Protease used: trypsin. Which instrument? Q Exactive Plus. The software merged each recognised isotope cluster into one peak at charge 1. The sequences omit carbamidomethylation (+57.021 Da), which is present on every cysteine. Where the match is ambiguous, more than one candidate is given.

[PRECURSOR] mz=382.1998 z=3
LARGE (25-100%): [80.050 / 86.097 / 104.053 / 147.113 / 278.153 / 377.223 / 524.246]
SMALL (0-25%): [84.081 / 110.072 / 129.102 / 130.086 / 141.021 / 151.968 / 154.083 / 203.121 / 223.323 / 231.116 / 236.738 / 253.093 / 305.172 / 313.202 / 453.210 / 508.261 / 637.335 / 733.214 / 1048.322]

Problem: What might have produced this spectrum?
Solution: SLHDALMVMK [very strong, 99%]

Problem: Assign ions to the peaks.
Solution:
immonium K-NH3	84.081
immonium L/I	86.097
immonium M	104.053
immonium H	110.072
y1-H2O	129.102
y1-NH3	130.086
y1	147.113
internal-MV-CO	203.121
internal-MV	231.116
internal-HD	253.093
y2	278.153
y3	377.223
b4	453.210
y4	508.261
b5	524.246
b6	637.335

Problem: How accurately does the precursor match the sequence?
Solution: The theoretical value, m/z 382.2000, yields a relative error of -0.4 ppm.